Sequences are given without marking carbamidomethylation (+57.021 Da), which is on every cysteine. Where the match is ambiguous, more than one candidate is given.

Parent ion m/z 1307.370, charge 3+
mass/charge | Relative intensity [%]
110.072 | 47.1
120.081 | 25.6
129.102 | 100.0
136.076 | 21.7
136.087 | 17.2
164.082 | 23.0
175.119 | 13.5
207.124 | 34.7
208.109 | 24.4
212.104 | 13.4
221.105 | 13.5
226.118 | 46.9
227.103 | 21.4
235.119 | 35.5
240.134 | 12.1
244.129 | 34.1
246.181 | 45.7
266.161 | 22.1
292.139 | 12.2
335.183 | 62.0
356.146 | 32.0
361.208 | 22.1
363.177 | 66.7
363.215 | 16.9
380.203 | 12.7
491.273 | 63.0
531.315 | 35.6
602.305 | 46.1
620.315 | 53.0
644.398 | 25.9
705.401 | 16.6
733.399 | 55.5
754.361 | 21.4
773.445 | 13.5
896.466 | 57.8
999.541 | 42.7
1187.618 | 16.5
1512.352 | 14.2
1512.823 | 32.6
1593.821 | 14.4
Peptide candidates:
- AGPHKEIYPYVIQELRPTLNELGISTPEELGLDKV isolated at M+1 (80%)
Peak identities: [(110.072, "H immonium"), (136.076, "Y immonium"), (207.124, "int. PH-CO"), (208.109, "b3-H2O"), (226.118, "b3"), (227.103, "int. PE"), (235.119, "int. PH"), (244.129, "int. DK"), (246.181, "y2"), (266.161, "y5(2+)"), (292.139, "int. GPH"), (335.183, "a4"), (356.146, "int. PEE"), (361.208, "y3"), (363.177, "b4"), (363.215, "int. PHK"), (491.273, "b5"), (531.315, "y5"), (602.305, "b6-H2O"), (620.315, "b6"), (644.398, "y6"), (705.401, "a7"), (733.399, "b7"), (773.445, "y7"), (896.466, "b8"), (999.541, "y9"), (1187.618, "y11")]

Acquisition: Organism(s): Homo sapiens. The sample: material: peripheral blood mononuclear cells; treatment: inflammatory stimulation; extract: nuclear proteins; method: Q Exactive LC-MS/MS. Precursor fragmentation: HCD.